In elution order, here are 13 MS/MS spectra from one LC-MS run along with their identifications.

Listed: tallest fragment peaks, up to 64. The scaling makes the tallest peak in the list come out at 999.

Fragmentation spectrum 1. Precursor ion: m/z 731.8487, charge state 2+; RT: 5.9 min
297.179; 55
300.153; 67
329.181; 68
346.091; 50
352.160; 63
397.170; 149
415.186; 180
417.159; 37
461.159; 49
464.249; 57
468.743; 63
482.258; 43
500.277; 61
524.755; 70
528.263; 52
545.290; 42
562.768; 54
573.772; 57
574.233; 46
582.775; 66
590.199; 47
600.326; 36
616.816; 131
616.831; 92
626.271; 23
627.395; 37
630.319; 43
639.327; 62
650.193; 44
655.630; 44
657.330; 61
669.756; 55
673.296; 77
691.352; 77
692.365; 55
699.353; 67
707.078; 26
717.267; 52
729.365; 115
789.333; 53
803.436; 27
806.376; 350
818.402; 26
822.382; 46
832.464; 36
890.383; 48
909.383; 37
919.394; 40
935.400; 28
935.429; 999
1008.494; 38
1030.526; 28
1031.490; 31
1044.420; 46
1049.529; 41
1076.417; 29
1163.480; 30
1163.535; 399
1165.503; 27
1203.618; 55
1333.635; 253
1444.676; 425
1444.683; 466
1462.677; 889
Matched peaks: {"y6": 691.352, "y7 +D": 806.376, "y8 +E": 935.429, "y9(2+) +I": 524.755, "y10 +D": 1163.535, "y12 +GL": 1333.635, "b3 +EGL": 300.153, "b4 +D": 415.186, "b5 +I": 528.263, "y9-NH3": 1031.490, "y10-NH3(2+)": 573.772, "b4-H2O": 397.170, "precursor": 1462.677, "internal EAK": 329.181, "internal SEEA": 417.159}
Top candidate: EGLDIEDSEEAKK (confident, 99%)
Elemental formula: C60H99N15O27
Monoisotopic mass: 1461.6835 Da
Cleavages seen: 6 of 12
Measured neutral mass: 1461.683 Da

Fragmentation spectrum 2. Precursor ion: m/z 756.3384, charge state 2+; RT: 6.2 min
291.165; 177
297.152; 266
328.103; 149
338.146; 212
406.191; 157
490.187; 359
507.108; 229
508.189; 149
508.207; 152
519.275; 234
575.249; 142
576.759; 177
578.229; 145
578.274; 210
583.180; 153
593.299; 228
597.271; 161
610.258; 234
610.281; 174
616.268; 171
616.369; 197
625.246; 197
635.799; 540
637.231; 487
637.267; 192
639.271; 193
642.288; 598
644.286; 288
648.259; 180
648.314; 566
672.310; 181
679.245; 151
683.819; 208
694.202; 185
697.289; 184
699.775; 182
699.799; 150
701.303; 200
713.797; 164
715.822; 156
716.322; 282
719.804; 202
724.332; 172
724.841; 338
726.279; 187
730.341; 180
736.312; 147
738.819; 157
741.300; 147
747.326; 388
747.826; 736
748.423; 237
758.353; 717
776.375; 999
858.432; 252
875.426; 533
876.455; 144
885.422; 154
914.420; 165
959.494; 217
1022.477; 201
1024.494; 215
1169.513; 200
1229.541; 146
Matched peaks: {"y3 +GSK": 291.165, "y4 +D": 406.191, "y5 +L": 519.275, "y6 +E": 648.314, "y7 +Q": 776.375, "y9 +M(+15.99)V": 1022.477, "y10 +M(+15.99)": 1169.513, "y11(2+) +N": 642.288, "y12(2+) +D": 699.799, "b5": 637.231, "y11-CH4SO(2+)": 610.281, "precursor-CH4SO(2+)": 724.332, "precursor-H2O(2+)": 747.326, "precursor-NH3(2+)": 747.826, "internal NM(+15.99)M(+15.99)V": 508.189}
Top candidate: IDNM(+15.99)M(+15.99)VQELDGSK (confident, 99%)
Elemental formula: C60H102N16O25S2
Monoisotopic mass: 1510.6643 Da
Cleavages seen: 10 of 12
Measured neutral mass: 1510.662 Da

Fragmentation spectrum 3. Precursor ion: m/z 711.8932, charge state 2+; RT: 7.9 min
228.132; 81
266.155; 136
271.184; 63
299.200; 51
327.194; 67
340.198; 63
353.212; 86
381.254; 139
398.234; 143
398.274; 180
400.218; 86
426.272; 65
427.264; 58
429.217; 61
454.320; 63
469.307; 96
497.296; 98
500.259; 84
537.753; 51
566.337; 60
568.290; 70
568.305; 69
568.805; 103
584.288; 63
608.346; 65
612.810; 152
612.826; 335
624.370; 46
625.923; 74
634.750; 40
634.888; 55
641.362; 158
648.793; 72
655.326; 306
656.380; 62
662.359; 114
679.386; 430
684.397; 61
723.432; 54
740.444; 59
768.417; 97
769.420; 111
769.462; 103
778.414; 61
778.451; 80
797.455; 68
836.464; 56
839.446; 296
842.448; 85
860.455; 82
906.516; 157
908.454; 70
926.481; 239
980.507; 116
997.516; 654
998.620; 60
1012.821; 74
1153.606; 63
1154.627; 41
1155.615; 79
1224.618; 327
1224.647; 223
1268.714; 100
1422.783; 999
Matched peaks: {"y4": 584.288, "y8": 926.481, "y9 +A": 997.516, "y11 +GV": 1153.606, "y12 +A": 1224.647, "y12(2+)": 612.826, "y13(2+) +V": 662.359, "b5": 426.272, "y11-H2O(2+)": 568.305, "a5": 398.274, "precursor": 1422.783, "internal VAG": 228.132}
Top candidate: VVAGVATALGHKYH (fairly confident, 90%)
Elemental formula: C65H103N19O17
Monoisotopic mass: 1421.7779 Da
Cleavages seen: 6 of 13
Measured neutral mass: 1421.772 Da

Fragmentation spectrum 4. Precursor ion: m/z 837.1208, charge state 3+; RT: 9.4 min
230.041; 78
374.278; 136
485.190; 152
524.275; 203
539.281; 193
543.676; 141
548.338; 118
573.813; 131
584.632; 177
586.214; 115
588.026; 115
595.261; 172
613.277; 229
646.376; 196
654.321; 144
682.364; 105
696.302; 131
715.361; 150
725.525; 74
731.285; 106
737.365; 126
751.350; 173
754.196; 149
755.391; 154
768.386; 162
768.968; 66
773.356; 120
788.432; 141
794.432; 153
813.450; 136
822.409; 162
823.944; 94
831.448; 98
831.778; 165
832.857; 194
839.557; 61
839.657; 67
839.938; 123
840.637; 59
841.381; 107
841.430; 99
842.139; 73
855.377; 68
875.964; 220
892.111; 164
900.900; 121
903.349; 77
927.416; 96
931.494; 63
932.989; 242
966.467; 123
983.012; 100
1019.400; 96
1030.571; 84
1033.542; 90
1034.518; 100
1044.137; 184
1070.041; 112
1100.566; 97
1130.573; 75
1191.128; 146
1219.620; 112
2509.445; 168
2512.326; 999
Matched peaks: {"y3 +KVK": 374.278, "y8": 831.448, "y13(2+)": 682.364, "y22(2+)": 1191.128, "b5": 613.277, "b9": 1033.542, "b10(2+) +L": 573.813, "b15(2+)": 839.938, "b17(2+) +AD": 932.989, "y8-H2O": 813.450, "b5-H2O": 595.261}
Top candidate: KPEEEHLGILGPQLHADVGDKVK (fairly confident, 90%)
Elemental formula: C111H181N31O35
Monoisotopic mass: 2508.3336 Da
Cleavages seen: 7 of 22
Measured neutral mass: 2508.341 Da

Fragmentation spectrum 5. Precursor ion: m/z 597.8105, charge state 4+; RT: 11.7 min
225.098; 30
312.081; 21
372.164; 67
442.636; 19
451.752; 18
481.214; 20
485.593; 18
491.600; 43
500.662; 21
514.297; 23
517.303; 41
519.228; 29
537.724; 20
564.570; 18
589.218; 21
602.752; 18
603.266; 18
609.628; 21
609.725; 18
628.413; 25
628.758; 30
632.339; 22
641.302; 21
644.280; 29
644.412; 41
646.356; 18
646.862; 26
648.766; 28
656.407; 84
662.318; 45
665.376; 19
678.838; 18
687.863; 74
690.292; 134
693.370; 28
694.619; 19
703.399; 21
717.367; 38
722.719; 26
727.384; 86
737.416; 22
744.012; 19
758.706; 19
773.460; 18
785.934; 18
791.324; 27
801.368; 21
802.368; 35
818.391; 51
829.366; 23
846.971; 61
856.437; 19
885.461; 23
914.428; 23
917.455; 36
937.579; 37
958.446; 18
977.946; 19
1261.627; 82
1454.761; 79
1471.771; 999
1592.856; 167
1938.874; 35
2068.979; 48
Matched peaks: {"y5": 644.412, "y6 +E": 773.460, "y7(2+) +E": 451.752, "y10 +TEE": 1261.627, "y11(2+) +L": 687.863, "y12 +P": 1471.771, "y13(2+) +V": 785.934, "b2 +SH": 225.098, "b3 +F": 372.164, "b4 +F": 519.228, "b6 +GN": 690.292, "b7 +K": 818.391, "b8 +V": 917.455, "y4-NH3": 514.297, "y7-NH3": 885.461, "y12-NH3": 1454.761, "y12-H2O(2+)": 727.384, "b7-NH3": 801.368}
Top candidate: SHFFGNKVPLTEEEELLSRR (confident, 99%)
Elemental formula: C106H166N30O33
Monoisotopic mass: 2387.2234 Da
Cleavages seen: 11 of 19
Measured neutral mass: 2387.213 Da

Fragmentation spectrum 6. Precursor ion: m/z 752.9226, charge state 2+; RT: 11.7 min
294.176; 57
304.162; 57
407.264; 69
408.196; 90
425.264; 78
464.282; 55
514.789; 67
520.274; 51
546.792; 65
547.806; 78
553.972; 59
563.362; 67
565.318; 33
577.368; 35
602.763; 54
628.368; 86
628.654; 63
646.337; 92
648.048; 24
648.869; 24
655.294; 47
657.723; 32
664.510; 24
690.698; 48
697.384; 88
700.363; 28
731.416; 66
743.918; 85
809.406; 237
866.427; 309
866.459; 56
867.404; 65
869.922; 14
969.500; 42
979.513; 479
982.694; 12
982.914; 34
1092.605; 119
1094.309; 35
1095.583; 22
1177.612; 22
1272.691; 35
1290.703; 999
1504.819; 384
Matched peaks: {"y2 +ER": 304.162, "y6": 809.406, "y7 +G": 866.427, "y8 +I": 979.513, "y9 +L": 1092.605, "y11 +PT": 1290.703, "y11-H2O": 1272.691, "b3-H2O": 294.176, "precursor-H2O(2+)": 743.918}
Top candidate: LTPTLIGFTEKER (confident, 99%)
Elemental formula: C68H113N17O21
Monoisotopic mass: 1503.8297 Da
Cleavages seen: 6 of 12
Measured neutral mass: 1503.831 Da

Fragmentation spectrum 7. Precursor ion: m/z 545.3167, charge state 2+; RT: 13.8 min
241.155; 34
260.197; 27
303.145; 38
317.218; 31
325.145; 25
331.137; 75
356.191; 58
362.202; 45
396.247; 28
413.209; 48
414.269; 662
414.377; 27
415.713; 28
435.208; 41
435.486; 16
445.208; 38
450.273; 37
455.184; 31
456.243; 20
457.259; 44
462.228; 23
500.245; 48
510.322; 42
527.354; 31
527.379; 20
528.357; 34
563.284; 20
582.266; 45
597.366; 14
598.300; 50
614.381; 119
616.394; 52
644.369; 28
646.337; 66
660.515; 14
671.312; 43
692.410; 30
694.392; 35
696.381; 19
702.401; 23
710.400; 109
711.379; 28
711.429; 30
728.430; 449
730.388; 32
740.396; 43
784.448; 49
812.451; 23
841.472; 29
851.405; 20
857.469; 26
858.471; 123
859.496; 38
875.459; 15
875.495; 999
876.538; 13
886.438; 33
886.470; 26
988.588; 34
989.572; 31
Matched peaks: {"y2 +LK": 260.197, "y3 +G": 317.218, "y4 +P": 414.269, "y5 +L": 527.354, "y6 +S": 614.381, "y7 +N": 728.430, "y8 +F": 875.495, "y9 +L": 988.588, "b3 +TLF": 362.202, "b5 +NS": 563.284, "y5-NH3": 510.322, "y6-NH3": 597.366, "y8-NH3": 858.471}
Top candidate: TLFNSLPGLK (confident, 99%)
Elemental formula: C51H84N12O14
Monoisotopic mass: 1088.6230 Da
Cleavages seen: 8 of 9
Measured neutral mass: 1088.619 Da

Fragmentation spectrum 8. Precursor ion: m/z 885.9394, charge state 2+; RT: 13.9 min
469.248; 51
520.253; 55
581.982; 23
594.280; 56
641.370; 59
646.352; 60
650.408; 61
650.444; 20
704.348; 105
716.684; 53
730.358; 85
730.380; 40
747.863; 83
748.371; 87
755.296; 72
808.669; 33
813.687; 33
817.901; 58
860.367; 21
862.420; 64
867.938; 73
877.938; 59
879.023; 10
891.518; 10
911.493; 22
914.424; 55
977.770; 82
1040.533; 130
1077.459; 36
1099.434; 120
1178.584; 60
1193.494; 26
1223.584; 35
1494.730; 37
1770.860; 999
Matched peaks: {"y3 +FFR": 469.248, "y7": 911.493, "y8 +E": 1040.533, "y11(2+) +TEH": 704.348, "y12 +S": 1494.730, "y12(2+)": 747.863, "b5": 594.280, "b7 +HE": 860.367, "precursor": 1770.860, "y12(2+) isotope": 748.371}
Top candidate: YLSTEHESELLFFR (fairly confident, 90%)
Elemental formula: C82H119N19O25
Monoisotopic mass: 1769.8625 Da
Cleavages seen: 6 of 13
Measured neutral mass: 1769.864 Da

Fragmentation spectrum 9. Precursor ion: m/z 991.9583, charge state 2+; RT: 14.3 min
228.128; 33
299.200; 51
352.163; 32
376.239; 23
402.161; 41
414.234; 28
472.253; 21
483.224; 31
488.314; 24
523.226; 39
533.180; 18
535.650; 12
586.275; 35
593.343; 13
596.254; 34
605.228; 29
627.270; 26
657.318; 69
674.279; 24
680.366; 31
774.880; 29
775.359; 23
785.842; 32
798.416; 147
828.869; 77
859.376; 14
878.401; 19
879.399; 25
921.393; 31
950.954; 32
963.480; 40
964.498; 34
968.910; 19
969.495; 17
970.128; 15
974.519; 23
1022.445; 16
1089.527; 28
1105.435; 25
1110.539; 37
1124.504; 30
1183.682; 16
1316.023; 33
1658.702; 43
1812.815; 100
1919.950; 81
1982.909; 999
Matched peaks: {"y4": 488.314, "y6 +YM(+15.99)": 798.416, "y14(2+)": 828.869, "y15(2+) +V": 878.401, "y16 +G": 1812.815, "b5": 414.234, "b7 +GD": 586.275, "b8 +A": 657.318, "b10 +SD": 859.376, "b11 +Y": 1022.445, "precursor": 1982.909}
Top candidate: AVGVSGDASDYYYM(+15.99)ILSR (confident, 99%)
Elemental formula: C87H131N21O30S
Monoisotopic mass: 1981.9091 Da
Cleavages seen: 10 of 17
Measured neutral mass: 1981.902 Da

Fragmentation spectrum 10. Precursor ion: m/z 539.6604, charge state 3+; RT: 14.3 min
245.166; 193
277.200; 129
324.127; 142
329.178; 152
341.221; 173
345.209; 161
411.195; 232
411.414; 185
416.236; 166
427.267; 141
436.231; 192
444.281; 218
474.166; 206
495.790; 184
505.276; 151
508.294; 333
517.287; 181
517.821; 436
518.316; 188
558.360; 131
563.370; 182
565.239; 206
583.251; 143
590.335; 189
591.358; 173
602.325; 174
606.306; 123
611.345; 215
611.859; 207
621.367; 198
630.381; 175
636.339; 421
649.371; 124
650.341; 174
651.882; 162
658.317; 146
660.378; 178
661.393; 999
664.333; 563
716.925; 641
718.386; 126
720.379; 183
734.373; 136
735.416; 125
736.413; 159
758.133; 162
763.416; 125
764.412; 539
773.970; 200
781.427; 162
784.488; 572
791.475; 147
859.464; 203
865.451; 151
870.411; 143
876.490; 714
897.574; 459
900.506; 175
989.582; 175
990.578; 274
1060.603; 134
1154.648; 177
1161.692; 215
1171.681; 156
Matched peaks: {"y3 +TPK": 345.209, "y4 +V": 444.281, "y7 +NLI": 784.488, "y8 +L": 897.574, "y9(2+) +H": 517.821, "y12(2+) +VGE": 660.378, "y13(2+) +L": 716.925, "b10": 1060.603, "y11-NH3(2+)": 602.325, "y12-NH3(2+)": 651.882}
Top candidate: ALLVGEHLNLIVTPK (confident, 99%)
Elemental formula: C75H129N19O20
Monoisotopic mass: 1615.9661 Da
Cleavages seen: 8 of 14
Measured neutral mass: 1615.959 Da

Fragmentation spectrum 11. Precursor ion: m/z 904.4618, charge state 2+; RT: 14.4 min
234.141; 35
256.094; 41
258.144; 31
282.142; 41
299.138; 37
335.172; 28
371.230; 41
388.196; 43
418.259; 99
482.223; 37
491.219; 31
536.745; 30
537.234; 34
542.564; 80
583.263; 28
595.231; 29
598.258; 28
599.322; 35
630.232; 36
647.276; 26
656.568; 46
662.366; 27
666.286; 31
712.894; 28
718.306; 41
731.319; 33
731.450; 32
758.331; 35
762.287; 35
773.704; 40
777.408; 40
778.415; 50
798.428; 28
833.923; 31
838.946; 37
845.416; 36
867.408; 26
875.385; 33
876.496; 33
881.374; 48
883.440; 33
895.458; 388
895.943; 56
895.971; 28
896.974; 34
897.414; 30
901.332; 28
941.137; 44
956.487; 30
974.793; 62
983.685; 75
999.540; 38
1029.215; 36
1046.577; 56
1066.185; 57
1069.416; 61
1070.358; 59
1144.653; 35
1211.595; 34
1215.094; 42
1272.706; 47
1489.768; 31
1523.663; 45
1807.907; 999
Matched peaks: {"y7": 777.408, "y8 +V": 876.496, "y10 +GL": 1046.577, "b2 +EK": 258.144, "b3 +L": 371.230, "precursor-H2O(2+)": 895.458, "precursor-NH3(2+)": 895.943, "precursor": 1807.907}
Top candidate: EKLEDM(+15.99)GLVDLFSPAK (fairly confident, 90%)
Elemental formula: C80H130N18O27S
Monoisotopic mass: 1806.9074 Da
Cleavages seen: 5 of 15
Measured neutral mass: 1806.909 Da

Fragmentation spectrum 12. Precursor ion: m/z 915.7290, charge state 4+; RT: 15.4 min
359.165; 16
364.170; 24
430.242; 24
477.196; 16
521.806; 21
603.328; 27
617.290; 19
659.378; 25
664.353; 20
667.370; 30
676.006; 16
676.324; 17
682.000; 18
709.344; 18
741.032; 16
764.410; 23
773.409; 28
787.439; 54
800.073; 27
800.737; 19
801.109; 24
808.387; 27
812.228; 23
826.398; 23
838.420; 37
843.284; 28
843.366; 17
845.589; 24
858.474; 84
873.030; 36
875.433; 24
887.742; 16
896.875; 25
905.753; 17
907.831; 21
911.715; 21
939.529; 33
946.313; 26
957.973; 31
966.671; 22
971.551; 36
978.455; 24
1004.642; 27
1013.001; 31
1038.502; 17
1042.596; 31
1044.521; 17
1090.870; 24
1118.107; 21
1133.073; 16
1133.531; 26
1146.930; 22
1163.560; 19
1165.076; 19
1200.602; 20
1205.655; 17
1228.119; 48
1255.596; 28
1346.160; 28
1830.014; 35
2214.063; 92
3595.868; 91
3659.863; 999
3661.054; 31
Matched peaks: {"y5": 659.378, "y6 +Q": 787.439, "y7 +A": 858.474, "y8 +L": 971.551, "y9 +A": 1042.596, "y9(2+)": 521.806, "y10 +Y": 1205.655, "y10(2+)": 603.328, "y12(2+) +AG": 667.370, "b3 +SRD": 359.165, "b8": 875.433, "b9 +Y": 1038.502, "b17(3+)": 682.000, "b19 +VA": 2214.063, "b21(3+) +IA": 800.073, "b22(2+) +G": 1228.119, "precursor": 3659.863}
Top candidate: SRDFLAANYM(+15.99)NLQRPYSVAIAGYALAQQDKLR (fairly confident, 90%)
Elemental formula: C162H255N47O48S
Monoisotopic mass: 3658.8678 Da
Cleavages seen: 13 of 31
Measured neutral mass: 3658.887 Da

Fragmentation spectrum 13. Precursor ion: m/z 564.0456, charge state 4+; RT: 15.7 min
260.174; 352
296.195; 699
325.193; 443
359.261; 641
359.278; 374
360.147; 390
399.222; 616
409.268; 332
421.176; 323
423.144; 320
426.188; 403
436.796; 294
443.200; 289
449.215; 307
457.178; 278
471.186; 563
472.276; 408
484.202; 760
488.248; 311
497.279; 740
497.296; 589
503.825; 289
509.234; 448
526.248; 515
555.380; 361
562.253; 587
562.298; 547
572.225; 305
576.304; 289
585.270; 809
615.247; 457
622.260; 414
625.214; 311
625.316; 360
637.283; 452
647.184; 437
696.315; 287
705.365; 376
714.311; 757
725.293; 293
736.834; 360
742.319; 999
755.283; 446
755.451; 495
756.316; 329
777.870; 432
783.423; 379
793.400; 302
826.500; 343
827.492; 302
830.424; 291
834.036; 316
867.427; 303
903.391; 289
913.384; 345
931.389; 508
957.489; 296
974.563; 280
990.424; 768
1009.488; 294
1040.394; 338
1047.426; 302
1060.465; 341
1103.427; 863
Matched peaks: {"y3 +VLK": 359.261, "y5 +PV": 555.380, "y8 +DGV": 826.500, "y15(2+)": 830.424, "b4": 497.279, "b8": 957.489}
Top candidate: FLHVPDTFEGHFDGVPVVLK (fairly confident, 90%)
Elemental formula: C108H157N25O28
Monoisotopic mass: 2252.1630 Da
Cleavages seen: 6 of 19
Measured neutral mass: 2252.153 Da

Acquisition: Proteins were proteolysed with trypsin.